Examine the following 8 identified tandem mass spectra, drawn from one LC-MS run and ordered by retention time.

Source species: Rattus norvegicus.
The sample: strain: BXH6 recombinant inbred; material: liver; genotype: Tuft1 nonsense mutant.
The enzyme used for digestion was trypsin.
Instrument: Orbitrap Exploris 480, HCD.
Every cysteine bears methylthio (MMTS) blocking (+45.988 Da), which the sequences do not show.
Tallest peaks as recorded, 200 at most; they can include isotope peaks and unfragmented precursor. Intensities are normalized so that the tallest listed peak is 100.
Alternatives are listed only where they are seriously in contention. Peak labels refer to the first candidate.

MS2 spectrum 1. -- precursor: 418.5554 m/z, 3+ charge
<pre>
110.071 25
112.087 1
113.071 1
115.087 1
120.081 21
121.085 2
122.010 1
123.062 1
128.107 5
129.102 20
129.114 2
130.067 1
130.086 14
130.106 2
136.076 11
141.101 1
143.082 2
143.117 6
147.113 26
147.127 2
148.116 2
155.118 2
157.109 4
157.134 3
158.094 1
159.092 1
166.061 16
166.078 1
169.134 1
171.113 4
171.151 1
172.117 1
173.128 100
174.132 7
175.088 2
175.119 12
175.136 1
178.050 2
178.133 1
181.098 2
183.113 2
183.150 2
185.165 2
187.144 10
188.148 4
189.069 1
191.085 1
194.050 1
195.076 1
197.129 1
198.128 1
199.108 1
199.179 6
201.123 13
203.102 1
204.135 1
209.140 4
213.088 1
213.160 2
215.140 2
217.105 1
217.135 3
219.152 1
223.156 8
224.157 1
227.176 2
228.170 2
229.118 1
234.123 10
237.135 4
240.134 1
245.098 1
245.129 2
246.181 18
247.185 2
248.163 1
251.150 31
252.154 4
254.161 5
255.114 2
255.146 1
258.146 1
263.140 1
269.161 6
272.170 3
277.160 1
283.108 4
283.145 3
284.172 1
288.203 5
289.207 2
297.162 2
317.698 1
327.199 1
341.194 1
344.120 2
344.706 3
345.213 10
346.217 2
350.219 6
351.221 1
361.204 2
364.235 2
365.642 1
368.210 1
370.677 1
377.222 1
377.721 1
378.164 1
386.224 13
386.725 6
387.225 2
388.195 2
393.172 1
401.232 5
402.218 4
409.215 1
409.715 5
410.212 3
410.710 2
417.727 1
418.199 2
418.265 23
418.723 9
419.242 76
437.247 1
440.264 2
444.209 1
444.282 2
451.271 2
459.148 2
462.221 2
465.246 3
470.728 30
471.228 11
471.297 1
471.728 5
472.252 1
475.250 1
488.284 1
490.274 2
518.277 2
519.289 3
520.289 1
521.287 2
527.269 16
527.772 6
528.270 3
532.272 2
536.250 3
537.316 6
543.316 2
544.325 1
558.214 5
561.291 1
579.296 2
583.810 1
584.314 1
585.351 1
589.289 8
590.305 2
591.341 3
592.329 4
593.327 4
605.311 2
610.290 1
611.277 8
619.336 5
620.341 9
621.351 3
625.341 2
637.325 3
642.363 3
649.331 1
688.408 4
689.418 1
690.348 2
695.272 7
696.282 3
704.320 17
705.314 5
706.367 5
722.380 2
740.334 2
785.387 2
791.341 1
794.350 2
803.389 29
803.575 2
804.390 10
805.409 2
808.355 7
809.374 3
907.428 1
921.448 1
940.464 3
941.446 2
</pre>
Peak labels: 147.11 = y1 +K; 246.18 = y2 +V; 361.20 = y3 +D; 475.25 = y4 +N; 532.27 = y5 +G; 589.29 = y6 +G; 704.32 = y7 +D; 803.39 = y8 +V; 470.73 = y9^2 +H; 527.27 = y10^2 +I; 583.81 = y11^2 +I; 201.12 = b2 +SI; 451.27 = b4 +IH; 722.38 = b7 +VDG; 129.10 = y1-H2O; 130.09 = y1-NH3; 228.17 = y2-H2O; 183.11 = b2-H2O; 173.13 = a2; 199.18 = int(II-CO); 209.14 = int(HV-CO); 223.16 = int(IH-CO); 227.18 = int(II); 237.14 = int(HV); 251.15 = int(IH); 344.12 = int(DGGN); 350.22 = int(IHV); 364.24 = int(IIH); 465.25 = int(IHVD); 110.07 = immonium H; 148.12 = y1+i; 174.13 = a2+i; 175.14 = a2+2i; 224.16 = int(IH-CO)+i; 247.19 = y2+i; 252.15 = int(IH)+i; 351.22 = int(IHV)+i; 471.23 = y9^2+i; 471.73 = y9^2+2i; 527.77 = y10^2+i; 528.27 = y10^2+2i; 584.31 = y11^2+i; 804.39 = y8+i
First choice: SIIHVDGGNDVK, probability 99%
Precursor error: +2.6 ppm
Share of listed intensity explained: 46%
Measured neutral mass: 1252.644 Da

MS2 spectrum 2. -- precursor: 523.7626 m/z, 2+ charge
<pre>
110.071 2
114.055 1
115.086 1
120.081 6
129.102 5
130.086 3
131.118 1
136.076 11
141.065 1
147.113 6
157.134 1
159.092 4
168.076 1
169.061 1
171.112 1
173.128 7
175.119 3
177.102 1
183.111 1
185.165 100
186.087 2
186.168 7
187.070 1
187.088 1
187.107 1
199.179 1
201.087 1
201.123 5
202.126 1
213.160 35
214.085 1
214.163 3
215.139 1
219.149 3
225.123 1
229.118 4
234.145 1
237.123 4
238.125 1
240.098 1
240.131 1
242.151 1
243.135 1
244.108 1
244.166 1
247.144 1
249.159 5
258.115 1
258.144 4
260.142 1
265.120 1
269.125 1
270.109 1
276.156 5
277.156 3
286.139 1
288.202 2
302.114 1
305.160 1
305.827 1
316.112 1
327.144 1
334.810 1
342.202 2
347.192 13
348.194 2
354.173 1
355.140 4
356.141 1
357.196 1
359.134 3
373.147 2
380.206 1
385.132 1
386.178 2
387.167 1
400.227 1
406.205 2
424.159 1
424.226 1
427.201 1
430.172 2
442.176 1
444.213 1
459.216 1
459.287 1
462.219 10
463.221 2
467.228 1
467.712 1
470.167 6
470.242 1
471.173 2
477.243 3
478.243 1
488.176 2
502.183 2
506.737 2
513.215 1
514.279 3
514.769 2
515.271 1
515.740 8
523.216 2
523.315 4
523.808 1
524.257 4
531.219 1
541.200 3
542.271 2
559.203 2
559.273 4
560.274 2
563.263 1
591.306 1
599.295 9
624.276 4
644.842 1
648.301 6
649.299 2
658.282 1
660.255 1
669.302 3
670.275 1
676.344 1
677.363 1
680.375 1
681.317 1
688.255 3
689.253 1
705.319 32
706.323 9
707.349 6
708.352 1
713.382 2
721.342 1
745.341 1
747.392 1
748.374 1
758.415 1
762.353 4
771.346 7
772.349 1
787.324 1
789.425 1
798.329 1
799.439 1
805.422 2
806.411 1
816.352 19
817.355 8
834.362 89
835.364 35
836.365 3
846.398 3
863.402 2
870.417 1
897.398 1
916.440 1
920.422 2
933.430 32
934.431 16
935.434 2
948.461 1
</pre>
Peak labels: 147.11 = y1 +K; 276.16 = y2 +E; 347.19 = y3 +A; 462.22 = y4 +D; 648.30 = y5 +W; 705.32 = y6 +G; 834.36 = y7 +E; 933.43 = y8 +V; 213.16 = b2 +IV; 342.20 = b3 +E; 129.10 = y1-H2O; 130.09 = y1-NH3; 258.14 = y2-H2O; 444.21 = y4-H2O; 816.35 = y7-H2O; 185.17 = a2; 169.06 = int(EG-H2O); 187.07 = int(EG); 201.09 = int(AE); 201.12 = int(VE-CO); 229.12 = int(VE); 244.11 = int(GW); 286.14 = int(VEG); 302.11 = int(WD); 316.11 = int(DAE); 359.13 = int(GWD); 430.17 = int(GWDA); 488.18 = int(EGWD); 159.09 = immonium W; 186.17 = a2+i; 202.13 = int(VE-CO)+i; 214.16 = b2+i; 348.19 = y3+i; 463.22 = y4+i; 649.30 = y5+i; 706.32 = y6+i; 817.36 = y7-H2O+i; 835.36 = y7+i; 836.37 = y7+2i; 934.43 = y8+i; 935.43 = y8+2i
First choice: IVEGWDAEK, probability 99%
Precursor error: +2.5 ppm
Share of listed intensity explained: 68%
From protein: Prothrombin (F2, P18292)
Measured neutral mass: 1045.511 Da

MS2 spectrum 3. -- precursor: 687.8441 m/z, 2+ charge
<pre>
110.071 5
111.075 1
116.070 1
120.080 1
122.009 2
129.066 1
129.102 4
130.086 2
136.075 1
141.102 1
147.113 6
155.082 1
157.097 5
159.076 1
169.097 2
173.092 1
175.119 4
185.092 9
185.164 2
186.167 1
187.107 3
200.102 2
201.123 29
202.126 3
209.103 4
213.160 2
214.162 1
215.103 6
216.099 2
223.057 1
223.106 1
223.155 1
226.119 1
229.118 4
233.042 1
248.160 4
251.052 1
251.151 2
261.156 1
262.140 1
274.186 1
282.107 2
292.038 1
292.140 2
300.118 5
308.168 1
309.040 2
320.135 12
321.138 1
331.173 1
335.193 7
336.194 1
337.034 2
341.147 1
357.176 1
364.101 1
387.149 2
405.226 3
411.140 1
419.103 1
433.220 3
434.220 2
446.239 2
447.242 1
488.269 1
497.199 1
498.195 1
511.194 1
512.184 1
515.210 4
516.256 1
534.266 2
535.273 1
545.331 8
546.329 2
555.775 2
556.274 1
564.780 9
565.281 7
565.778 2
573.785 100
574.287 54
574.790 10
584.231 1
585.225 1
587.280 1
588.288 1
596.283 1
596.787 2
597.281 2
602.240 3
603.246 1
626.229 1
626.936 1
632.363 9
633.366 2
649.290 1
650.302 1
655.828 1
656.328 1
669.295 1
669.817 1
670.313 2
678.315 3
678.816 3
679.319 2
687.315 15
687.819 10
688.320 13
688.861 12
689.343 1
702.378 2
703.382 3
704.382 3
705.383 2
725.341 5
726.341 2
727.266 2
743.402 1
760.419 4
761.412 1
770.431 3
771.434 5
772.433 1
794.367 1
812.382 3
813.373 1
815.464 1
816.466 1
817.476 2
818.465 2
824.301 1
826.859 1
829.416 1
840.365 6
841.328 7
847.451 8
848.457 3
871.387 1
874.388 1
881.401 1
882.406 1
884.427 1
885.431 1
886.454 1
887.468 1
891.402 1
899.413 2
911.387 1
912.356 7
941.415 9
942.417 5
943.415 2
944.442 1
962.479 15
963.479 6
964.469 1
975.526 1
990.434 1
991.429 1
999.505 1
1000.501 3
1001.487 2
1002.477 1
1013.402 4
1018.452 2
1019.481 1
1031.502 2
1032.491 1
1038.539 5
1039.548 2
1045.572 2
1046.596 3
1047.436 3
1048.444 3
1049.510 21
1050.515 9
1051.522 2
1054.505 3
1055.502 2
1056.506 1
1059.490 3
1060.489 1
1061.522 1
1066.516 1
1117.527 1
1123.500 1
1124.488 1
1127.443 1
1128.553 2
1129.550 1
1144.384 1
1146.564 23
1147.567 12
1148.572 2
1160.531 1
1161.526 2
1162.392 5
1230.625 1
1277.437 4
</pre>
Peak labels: 147.11 = y1 +K; 248.16 = y2 +T; 335.19 = y3 +S; 545.33 = y5 +PI; 632.36 = y6 +S; 760.42 = y7 +Q; 847.45 = y8 +S; 962.48 = y9 +D; 1049.51 = y10 +S; 1146.56 = y11 +P; 573.79 = y11^2; 229.12 = b2 +DI; 129.10 = y1-H2O; 130.09 = y1-NH3; 308.17 = y6-NH3^2; 1031.50 = y10-H2O; 1032.49 = y10-NH3; 516.26 = y10-H2O^2; 1128.55 = y11-H2O; 564.78 = y11-H2O^2; 201.12 = a2; 157.10 = int(PS-CO); 185.09 = int(PS); 216.10 = int(SQ); 282.11 = int(PSD-H2O); 300.12 = int(PSD); 387.15 = int(PSDS); 515.21 = int(PSDSQ); 602.24 = int(PSDSQS); 202.13 = a2+i; 336.19 = y3+i; 546.33 = y5+i; 565.28 = y11-H2O^2+i; 565.78 = y11-H2O^2+2i; 574.29 = y11^2+i; 574.79 = y11^2+2i; 603.25 = int(PSDSQS)+i; 633.37 = y6+i; 848.46 = y8+i; 963.48 = y9+i; 1050.52 = y10+i; 1051.52 = y10+2i; 1129.55 = y11-H2O+i; 1147.57 = y11+i; 1148.57 = y11+2i
First choice: DIPSDSQSPISTK, probability 99%
Precursor error: +4.5 ppm
Share of listed intensity explained: 55%
From protein: Myb-binding protein 1A (Mybbp1a, O35821)
Measured neutral mass: 1373.674 Da

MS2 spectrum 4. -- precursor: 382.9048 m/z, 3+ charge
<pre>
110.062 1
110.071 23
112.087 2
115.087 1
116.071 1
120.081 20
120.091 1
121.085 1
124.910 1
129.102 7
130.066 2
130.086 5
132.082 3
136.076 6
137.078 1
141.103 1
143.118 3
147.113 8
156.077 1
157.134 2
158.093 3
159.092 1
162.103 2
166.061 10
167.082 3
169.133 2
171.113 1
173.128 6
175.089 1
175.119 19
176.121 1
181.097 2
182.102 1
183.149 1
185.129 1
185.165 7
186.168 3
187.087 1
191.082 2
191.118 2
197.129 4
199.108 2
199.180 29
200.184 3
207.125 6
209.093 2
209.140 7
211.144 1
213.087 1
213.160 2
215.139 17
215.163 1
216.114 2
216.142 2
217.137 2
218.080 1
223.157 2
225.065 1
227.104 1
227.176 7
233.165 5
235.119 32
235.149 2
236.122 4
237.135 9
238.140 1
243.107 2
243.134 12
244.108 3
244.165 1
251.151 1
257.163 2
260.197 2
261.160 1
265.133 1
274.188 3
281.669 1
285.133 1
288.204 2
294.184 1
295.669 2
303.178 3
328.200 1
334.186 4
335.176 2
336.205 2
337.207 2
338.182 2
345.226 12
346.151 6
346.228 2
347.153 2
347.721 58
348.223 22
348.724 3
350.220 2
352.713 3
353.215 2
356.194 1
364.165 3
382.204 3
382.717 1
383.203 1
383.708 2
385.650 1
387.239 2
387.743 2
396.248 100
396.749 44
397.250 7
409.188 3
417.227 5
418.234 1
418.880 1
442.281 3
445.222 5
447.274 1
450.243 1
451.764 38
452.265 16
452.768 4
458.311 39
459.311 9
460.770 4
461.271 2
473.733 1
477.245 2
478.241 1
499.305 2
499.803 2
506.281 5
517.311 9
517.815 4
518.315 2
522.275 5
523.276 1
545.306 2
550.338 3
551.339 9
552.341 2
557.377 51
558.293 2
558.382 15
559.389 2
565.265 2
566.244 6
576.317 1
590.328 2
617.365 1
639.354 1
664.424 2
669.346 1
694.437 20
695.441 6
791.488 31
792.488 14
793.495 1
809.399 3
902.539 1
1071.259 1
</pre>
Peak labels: 175.12 = y1 +R; 274.19 = y2 +V; 345.23 = y3 +A; 458.31 = y4 +I; 557.38 = y5 +V; 694.44 = y6 +H; 347.72 = y6^2; 791.49 = y7 +P; 396.25 = y7^2; 460.77 = y8^2 +E; 517.31 = y9^2 +L; 227.18 = b2 +IL; 590.33 = b5 +EPH; 295.67 = b5^2; 158.09 = y1-NH3; 257.16 = y2-NH3; 328.20 = y3-NH3; 451.76 = y8-H2O^2; 199.18 = a2; 143.12 = int(AV-CO); 157.13 = int(IA-CO); 171.11 = int(AV); 185.13 = int(IA); 185.17 = int(VI-CO); 199.11 = int(EP-CO); 207.13 = int(PH-CO); 209.09 = int(EP-H2O); 209.14 = int(HV-CO); 213.16 = int(VI); 215.14 = int(LE-CO); 227.10 = int(EP); 235.12 = int(PH); 237.14 = int(HV); 243.13 = int(LE); 334.19 = int(PHV); 350.22 = int(HVI); 447.27 = int(PHVI); 477.25 = int(LEPH); 110.07 = immonium H; 112.09 = immonium R-NH3; 176.12 = y1+i; 200.18 = a2+i; 216.14 = int(LE-CO)+i; 236.12 = int(PH)+i; 238.14 = int(HV)+i; 346.23 = y3+i; 348.22 = y6^2+i; 348.72 = y6^2+2i; 396.75 = y7^2+i; 397.25 = y7^2+2i; 452.27 = y8-H2O^2+i; 452.77 = y8-H2O^2+2i; 459.31 = y4+i; 461.27 = y8^2+i; 517.82 = y9^2+i; 518.32 = y9^2+2i; 558.38 = y5+i; 559.39 = y5+2i; 695.44 = y6+i; 792.49 = y7+i; 793.50 = y7+2i
First choice: ILEPHVIAVR, probability 99%
Precursor error: +0.4 ppm
Share of listed intensity explained: 75%
Measured neutral mass: 1145.693 Da

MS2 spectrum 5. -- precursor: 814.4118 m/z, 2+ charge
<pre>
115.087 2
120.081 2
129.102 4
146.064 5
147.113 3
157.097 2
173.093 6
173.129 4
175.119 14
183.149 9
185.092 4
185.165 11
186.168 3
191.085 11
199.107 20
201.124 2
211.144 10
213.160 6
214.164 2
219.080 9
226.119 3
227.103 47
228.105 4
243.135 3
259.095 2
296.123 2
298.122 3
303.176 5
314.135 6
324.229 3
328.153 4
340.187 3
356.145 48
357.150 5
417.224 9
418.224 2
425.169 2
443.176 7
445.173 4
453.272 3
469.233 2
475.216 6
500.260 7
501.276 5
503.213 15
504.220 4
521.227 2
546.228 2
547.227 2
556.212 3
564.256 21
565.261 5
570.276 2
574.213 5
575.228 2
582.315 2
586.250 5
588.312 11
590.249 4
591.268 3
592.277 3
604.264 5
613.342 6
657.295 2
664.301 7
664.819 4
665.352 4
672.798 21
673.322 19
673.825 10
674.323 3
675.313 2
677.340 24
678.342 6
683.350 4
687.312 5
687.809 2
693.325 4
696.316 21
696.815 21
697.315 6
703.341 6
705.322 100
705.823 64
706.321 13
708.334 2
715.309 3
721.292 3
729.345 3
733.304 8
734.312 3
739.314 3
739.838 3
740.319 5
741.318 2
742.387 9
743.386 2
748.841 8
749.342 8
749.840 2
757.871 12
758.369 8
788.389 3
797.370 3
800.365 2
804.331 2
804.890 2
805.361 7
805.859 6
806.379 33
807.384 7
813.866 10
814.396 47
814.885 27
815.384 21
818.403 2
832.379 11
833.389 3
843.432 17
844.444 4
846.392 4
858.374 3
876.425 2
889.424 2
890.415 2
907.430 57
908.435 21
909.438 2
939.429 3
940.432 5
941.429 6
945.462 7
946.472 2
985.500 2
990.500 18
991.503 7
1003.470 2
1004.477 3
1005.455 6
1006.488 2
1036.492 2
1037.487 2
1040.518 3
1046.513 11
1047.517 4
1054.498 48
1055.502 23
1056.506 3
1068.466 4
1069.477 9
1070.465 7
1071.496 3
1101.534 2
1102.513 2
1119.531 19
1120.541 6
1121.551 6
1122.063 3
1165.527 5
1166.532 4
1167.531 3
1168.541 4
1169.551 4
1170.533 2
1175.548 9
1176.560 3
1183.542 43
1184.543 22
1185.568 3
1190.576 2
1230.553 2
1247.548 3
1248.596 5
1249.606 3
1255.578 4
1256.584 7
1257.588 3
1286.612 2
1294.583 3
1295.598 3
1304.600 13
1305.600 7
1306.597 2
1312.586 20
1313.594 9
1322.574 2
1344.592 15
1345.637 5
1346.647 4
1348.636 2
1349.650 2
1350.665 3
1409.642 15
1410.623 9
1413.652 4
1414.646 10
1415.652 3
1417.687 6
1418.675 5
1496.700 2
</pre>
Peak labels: 175.12 = y1 +R; 501.28 = y4 +PQT; 588.31 = y5 +S; 703.34 = y6 +D; 832.38 = y7 +E; 945.46 = y8 +L; 1046.51 = y9 +T; 1175.55 = y10 +E; 1304.60 = y11 +E; 1417.69 = y12 +I; 757.87 = y13^2 +P; 211.14 = b2 +LP; 324.23 = b3 +I; 453.27 = b4 +E; 582.32 = b5 +E; 1040.52 = b9; 665.35 = b6-H2O; 183.15 = a2; 758.37 = y13^2+i; 833.39 = y7+i; 946.47 = y8+i; 1047.52 = y9+i; 1176.56 = y10+i; 1305.60 = y11+i; 1306.60 = y11+2i
First choice: LPIEETLEDSPQTR, probability 90%
Precursor error: -0.6 ppm
Share of listed intensity explained: 10%
From protein: Adaptor protein, phosphotyrosine interacting with PH domain and leucine zipper 1 (Appl1, A0ABK0M7T7)
Measured neutral mass: 1626.809 Da
Probably mixed in: MSPEEFTEIM[Oxidation]NQR, 2+, precursor 814.36. Ions: 219.08 = b2; 303.18 = y2; 417.22 = y3; 445.17 = b4; 564.26 = y4; 677.34 = y5; 806.38 = y6; 907.43 = y7; 1054.50 = y8; 1183.54 = y9; 1312.59 = y10; 1409.64 = y11

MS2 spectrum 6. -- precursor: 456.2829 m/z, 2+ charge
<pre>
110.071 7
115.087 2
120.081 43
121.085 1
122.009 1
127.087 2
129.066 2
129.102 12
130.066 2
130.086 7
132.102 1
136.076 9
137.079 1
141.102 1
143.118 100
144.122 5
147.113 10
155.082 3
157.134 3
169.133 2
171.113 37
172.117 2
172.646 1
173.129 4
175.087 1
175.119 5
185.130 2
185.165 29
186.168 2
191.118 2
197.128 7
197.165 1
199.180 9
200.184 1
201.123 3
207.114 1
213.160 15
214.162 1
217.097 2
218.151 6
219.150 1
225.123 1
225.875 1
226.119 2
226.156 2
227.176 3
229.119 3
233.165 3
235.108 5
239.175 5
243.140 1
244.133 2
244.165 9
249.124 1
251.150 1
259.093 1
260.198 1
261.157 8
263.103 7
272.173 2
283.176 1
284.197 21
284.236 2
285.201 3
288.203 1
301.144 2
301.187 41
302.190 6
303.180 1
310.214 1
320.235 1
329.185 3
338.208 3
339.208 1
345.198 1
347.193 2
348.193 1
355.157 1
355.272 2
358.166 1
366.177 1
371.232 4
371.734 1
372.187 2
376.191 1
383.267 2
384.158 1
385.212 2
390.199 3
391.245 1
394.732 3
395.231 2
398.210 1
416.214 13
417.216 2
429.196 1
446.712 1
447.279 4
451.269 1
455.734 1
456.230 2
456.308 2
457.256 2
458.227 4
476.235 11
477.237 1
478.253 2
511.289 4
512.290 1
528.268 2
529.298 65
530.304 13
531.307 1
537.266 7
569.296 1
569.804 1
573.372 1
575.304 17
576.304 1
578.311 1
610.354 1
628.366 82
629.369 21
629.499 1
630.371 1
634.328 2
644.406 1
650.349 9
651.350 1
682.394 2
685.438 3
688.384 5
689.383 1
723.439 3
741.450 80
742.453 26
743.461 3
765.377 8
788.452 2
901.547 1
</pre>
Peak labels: 147.11 = y1 +K; 244.17 = y2 +P; 301.19 = y3 +G; 416.21 = y4 +D; 529.30 = y5 +L; 628.37 = y6 +V; 741.45 = y7 +L; 371.23 = y7^2; 171.11 = b2 +GL; 284.20 = b3 +L; 383.27 = b4 +V; 129.10 = y1-H2O; 130.09 = y1-NH3; 226.16 = y2-H2O; 283.18 = y3-H2O; 511.29 = y5-H2O; 610.35 = y6-H2O; 723.44 = y7-H2O; 143.12 = a2; 355.27 = a4; 447.28 = p-H2O^2; 127.09 = int(GP-CO); 155.08 = int(GP); 185.17 = int(LV-CO); 199.18 = int(LL-CO); 201.12 = int(LD-CO); 213.16 = int(LV); 227.18 = int(LL); 229.12 = int(LD); 144.12 = a2+i; 172.12 = b2+i; 186.17 = int(LV-CO)+i; 200.18 = int(LL-CO)+i; 214.16 = int(LV)+i; 285.20 = b3+i; 302.19 = y3+i; 371.73 = y7^2+i; 417.22 = y4+i; 512.29 = y5-H2O+i; 530.30 = y5+i; 531.31 = y5+2i; 629.37 = y6+i; 630.37 = y6+2i; 742.45 = y7+i; 743.46 = y7+2i
First choice: GLLVLDGPK, probability 99%
Precursor error: +2.7 ppm
Share of listed intensity explained: 69%
From protein: Cytochrome P450 4B1 (Cyp4b1, P15129)
Measured neutral mass: 910.551 Da

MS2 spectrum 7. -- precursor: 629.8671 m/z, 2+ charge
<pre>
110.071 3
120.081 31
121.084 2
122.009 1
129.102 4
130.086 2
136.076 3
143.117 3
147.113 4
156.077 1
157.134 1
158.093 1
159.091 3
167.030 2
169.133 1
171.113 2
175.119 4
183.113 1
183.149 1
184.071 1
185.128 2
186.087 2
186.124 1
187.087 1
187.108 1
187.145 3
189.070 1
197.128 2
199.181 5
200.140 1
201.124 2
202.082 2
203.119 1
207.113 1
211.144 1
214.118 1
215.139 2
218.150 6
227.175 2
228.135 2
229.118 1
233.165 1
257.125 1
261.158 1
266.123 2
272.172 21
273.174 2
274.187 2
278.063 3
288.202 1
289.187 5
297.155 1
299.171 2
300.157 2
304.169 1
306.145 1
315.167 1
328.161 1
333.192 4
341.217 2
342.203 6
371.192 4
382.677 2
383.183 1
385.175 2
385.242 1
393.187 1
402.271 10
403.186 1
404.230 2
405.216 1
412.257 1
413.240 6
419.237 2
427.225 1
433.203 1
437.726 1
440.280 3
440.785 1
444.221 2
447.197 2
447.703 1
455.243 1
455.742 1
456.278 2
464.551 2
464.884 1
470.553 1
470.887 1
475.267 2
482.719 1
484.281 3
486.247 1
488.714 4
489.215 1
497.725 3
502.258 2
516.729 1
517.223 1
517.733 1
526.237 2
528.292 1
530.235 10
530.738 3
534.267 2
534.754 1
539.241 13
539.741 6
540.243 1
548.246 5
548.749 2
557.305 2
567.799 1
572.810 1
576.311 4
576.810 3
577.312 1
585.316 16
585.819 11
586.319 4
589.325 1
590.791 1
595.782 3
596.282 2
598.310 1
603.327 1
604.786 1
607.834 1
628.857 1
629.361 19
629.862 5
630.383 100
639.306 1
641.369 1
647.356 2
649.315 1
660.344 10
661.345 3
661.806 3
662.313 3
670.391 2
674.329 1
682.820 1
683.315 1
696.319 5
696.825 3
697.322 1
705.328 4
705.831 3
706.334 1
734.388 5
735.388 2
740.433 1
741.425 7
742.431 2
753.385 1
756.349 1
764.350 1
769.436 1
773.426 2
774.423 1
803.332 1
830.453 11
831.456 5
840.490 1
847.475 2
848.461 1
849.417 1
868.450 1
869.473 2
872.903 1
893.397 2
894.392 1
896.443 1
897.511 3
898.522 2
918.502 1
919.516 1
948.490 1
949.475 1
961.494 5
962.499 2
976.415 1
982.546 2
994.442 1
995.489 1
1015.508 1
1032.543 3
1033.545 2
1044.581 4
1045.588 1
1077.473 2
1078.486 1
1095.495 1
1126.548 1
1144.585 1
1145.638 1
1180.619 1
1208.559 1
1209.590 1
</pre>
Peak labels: 175.12 = y1 +R; 272.17 = y2 +P; 444.22 = y4 +GD; 557.31 = y5 +L; 670.39 = y6 +I; 741.43 = y7 +A; 840.49 = y8 +V; 897.51 = y9 +G; 1044.58 = y10 +F; 1145.64 = y11 +T; 215.14 = b2 +LT; 158.09 = y1-NH3; 197.13 = b2-H2O; 187.15 = a2; 629.86 = p^2; 228.14 = int(GVA); 306.15 = int(TFG); 341.22 = int(GVAI); 405.22 = int(TFGV); 120.08 = immonium F; 121.08 = immonium F+i; 273.17 = y2+i; 742.43 = y7+i; 898.52 = y9+i; 1045.59 = y10+i
First choice: LTFGVAILGDPR, probability 99%
Precursor error: +9.1 ppm
Share of listed intensity explained: 17%
From protein: ATP binding cassette subfamily A member 6 (Abca6, M0R890)
Measured neutral mass: 1257.720 Da

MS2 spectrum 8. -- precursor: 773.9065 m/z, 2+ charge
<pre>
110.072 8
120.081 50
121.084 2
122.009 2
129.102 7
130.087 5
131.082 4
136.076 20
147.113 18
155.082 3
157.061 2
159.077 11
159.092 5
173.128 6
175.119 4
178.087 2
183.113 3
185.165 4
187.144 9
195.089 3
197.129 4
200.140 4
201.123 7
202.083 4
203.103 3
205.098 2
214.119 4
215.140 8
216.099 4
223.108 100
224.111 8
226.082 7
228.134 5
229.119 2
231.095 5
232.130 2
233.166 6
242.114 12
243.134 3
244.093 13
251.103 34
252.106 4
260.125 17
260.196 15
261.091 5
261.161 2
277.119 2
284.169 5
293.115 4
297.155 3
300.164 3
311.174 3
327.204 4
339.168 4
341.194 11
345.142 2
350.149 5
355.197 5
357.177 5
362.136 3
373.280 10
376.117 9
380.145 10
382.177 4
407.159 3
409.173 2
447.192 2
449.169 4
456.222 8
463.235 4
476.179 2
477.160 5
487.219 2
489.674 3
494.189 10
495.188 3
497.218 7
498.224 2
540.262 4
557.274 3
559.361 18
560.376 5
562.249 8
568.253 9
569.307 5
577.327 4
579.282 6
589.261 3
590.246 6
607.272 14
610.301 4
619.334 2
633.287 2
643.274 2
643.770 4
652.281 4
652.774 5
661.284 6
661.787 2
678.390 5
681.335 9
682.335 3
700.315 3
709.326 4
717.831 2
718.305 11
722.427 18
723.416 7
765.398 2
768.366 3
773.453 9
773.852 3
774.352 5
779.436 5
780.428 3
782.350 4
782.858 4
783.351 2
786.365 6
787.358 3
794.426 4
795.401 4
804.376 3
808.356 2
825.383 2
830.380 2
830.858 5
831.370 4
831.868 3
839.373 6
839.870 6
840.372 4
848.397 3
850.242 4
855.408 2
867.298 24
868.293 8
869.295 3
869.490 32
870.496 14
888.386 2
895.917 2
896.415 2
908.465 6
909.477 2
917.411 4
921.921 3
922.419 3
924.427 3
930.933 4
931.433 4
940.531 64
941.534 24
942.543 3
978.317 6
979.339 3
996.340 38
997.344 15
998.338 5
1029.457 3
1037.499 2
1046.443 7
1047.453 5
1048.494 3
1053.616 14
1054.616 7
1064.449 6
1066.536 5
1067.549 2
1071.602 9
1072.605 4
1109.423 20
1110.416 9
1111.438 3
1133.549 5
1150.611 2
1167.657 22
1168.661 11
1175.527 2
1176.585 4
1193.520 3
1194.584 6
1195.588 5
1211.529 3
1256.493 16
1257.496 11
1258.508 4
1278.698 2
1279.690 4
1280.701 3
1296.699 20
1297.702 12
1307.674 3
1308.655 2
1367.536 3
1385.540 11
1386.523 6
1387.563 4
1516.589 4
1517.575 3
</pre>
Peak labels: 147.11 = y1 +K; 260.20 = y2 +L; 373.28 = y3 +I; 559.36 = y4 +W; 722.43 = y5 +Y; 869.49 = y6 +F; 940.53 = y7 +A; 1053.62 = y8 +L; 1167.66 = y9 +N; 1296.70 = y10 +E; 251.10 = b2 +SY; 380.15 = b3 +E; 494.19 = b4 +N; 607.27 = b5 +L; 825.38 = b7 +AF; 129.10 = y1-H2O; 130.09 = y1-NH3; 1278.70 = y10-H2O; 362.14 = b3-H2O; 476.18 = b4-H2O; 477.16 = b4-NH3; 589.26 = b5-H2O; 590.25 = b5-NH3; 661.28 = b6-NH3; 808.36 = b7-NH3; 223.11 = a2; 579.28 = a5; 200.14 = int(NL-CO); 216.10 = int(EN-CO); 226.08 = int(EN-H2O); 228.13 = int(NL); 244.09 = int(EN); 293.12 = int(YE); 339.17 = int(ENL-H2O); 350.15 = int(YW); 357.18 = int(ENL); 382.18 = int(AFY); 407.16 = int(YEN); 463.24 = int(YWI); 497.22 = int(FYW); 568.25 = int(AFYW); 610.30 = int(FYWI); 120.08 = immonium F; 136.08 = immonium Y; 159.09 = immonium W; 121.08 = immonium F+i; 224.11 = a2+i; 252.11 = b2+i; 495.19 = b4+i; 498.22 = int(FYW)+i; 870.50 = y6+i; 941.53 = y7+i; 942.54 = y7+2i; 1054.62 = y8+i; 1168.66 = y9+i; 1297.70 = y10+i
First choice: SYENLAFYWILK, probability 99%
Precursor error: +7.5 ppm
Share of listed intensity explained: 49%
From protein: Retinoid-inducible serine carboxypeptidase (Scpep1, Q920A6)
Measured neutral mass: 1545.798 Da